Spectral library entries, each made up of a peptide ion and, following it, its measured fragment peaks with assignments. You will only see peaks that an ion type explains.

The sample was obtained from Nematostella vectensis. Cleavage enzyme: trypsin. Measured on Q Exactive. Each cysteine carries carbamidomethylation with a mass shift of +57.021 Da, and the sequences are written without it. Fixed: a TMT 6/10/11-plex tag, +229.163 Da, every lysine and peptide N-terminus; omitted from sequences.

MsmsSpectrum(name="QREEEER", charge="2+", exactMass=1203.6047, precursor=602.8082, ions=[(901.456, 42, "b5"), (884.429, 16, "b5-NH3"), (873.459, 20, "a5"), (772.413, 15, "b4"), (755.386, 10, "b4-NH3"), (744.418, 8, "a4"), (691.288, 8, "y5"), (673.277, 4, "y5-H2O"), (643.370, 7, "b3"), (626.343, 6, "b3-NH3"), (593.803, 20, "precursor-H2O²⁺"), (562.246, 9, "y4"), (544.236, 3, "y4-H2O"), (515.755, 11, "b6²⁺"), (514.330, 6, "b2"), (497.303, 3, "b2-NH3"), (451.233, 6, "b5²⁺"), (433.203, 14, "y3"), (386.710, 6, "b4²⁺"), (358.228, 9, "b1"), (330.233, 4, "a1"), (304.161, 89, "y2"), (286.150, 5, "y2-H2O"), (259.092, 2, "int EE"), (230.170, 12, "intact tag"), (175.119, 100, "y1"), (157.108, 8, "y1-H2O"), (112.087, 16, "immonium R-NH3"), (102.055, 9, "immonium E")])
How sure: 0.99

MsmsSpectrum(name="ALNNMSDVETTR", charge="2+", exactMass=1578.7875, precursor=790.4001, ions=[(1304.631, 5, "b10"), (1279.590, 33, "y11"), (1203.582, 22, "b9"), (1166.505, 32, "y10"), (1149.478, 7, "y10-NH3"), (1074.541, 17, "b8"), (1052.464, 12, "y9"), (1046.543, 4, "a8"), (1035.438, 6, "y9-NH3"), (975.473, 100, "b7"), (958.448, 12, "b7-NH3"), (957.462, 9, "b7-H2O"), (938.419, 12, "y8"), (860.446, 13, "b6"), (807.381, 14, "y7"), (773.416, 21, "b5"), (745.419, 7, "a5"), (720.348, 7, "y6"), (642.374, 35, "b4"), (605.323, 99, "y5"), (528.332, 23, "b3"), (506.254, 9, "y4"), (500.338, 5, "a3"), (414.290, 30, "b2"), (386.295, 13, "a2"), (377.213, 38, "y3"), (360.186, 11, "y3-NH3"), (342.175, 5, "int LNN"), (301.206, 68, "b1"), (276.166, 10, "y2"), (273.211, 40, "a1"), (259.139, 14, "y2-NH3"), (230.169, 95, "intact tag"), (229.117, 5, "int VE"), (203.102, 8, "int TT"), (185.091, 6, "int TT-H2O"), (175.118, 58, "y1"), (158.092, 15, "y1-NH3"), (112.087, 9, "immonium R-NH3"), (104.053, 10, "immonium M"), (102.055, 5, "immonium E")])
How sure: 0.99

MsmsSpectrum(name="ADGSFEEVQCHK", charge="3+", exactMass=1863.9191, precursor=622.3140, ions=[(1192.566, 8, "b9"), (1064.506, 19, "b8"), (1036.510, 5, "a8"), (1029.533, 6, "y6"), (1011.522, 3, "y6-H2O"), (965.438, 89, "b7"), (947.427, 4, "b7-H2O"), (937.443, 16, "a7"), (900.489, 13, "y5"), (836.395, 68, "b6"), (808.401, 10, "a6"), (801.421, 26, "y4"), (784.394, 23, "y4-NH3"), (783.411, 21, "y4-H2O"), (707.353, 54, "b5"), (689.344, 8, "b5-H2O"), (679.359, 13, "a5"), (673.362, 71, "y3"), (655.351, 7, "y3-H2O"), (560.286, 42, "b4"), (542.276, 11, "b4-H2O"), (532.291, 6, "a4"), (513.333, 100, "y2"), (495.323, 3, "y2-H2O"), (473.254, 6, "b3"), (416.233, 22, "b2"), (406.160, 3, "int FEE"), (376.274, 77, "y1"), (359.248, 2, "y1-NH3"), (301.206, 8, "b1"), (298.096, 6, "int CH"), (289.095, 3, "int QC"), (277.117, 10, "int FE"), (273.211, 3, "a1"), (270.101, 3, "int CH-CO"), (259.091, 11, "int EE"), (241.081, 7, "int EE-H2O"), (230.169, 51, "intact tag"), (228.134, 6, "int VQ"), (133.043, 13, "immonium C(cam)"), (120.081, 49, "immonium F"), (110.071, 36, "immonium H"), (102.055, 71, "immonium E"), (101.071, 25, "immonium Q")])
How sure: 0.99